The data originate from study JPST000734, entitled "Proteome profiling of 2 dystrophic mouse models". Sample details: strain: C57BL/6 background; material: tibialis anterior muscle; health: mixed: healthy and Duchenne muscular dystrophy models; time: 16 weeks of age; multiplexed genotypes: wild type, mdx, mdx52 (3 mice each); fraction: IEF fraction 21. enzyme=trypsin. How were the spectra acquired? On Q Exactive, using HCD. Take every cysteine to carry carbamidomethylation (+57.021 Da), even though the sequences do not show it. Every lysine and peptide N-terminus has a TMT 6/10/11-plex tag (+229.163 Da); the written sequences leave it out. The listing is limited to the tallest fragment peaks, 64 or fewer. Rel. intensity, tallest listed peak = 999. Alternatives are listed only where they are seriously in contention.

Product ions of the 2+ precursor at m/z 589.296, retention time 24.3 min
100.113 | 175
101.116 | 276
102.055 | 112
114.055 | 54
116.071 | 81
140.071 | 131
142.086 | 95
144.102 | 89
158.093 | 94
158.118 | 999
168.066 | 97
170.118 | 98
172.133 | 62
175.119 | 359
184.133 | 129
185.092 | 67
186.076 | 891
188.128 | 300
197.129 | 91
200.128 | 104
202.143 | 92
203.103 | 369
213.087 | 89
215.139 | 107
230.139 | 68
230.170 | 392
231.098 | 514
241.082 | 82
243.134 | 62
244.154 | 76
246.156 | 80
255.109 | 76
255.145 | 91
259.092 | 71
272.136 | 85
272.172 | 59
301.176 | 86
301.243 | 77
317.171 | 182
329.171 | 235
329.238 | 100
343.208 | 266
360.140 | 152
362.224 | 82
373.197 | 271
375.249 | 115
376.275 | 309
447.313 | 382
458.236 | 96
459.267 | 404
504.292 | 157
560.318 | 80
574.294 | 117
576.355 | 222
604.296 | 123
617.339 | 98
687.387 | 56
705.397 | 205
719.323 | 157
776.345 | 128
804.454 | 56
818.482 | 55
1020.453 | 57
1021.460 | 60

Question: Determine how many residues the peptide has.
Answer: Number of residues: 8.

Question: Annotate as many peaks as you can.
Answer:
175.12 → y1+
459.27 → y4+
230.14 → y4++
574.29 → y5+
329.24 → b1+
604.30 → b3+
719.32 → b4+
776.35 → b5+
158.09 → y1-NH3+
272.14 → y2-NH3+
301.24 → a1+
230.17 → cleaved tag

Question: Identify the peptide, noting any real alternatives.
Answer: VCDDGINR (very high)

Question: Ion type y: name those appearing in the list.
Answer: y1, y4 and y5.

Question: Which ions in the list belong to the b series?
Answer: b1, b3, b4 and b5.

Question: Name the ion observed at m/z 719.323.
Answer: The ion observed at m/z 719.323 is b4+. It represents the first 4 residues (VCDD), charge 1+.

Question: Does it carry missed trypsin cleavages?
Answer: There are none.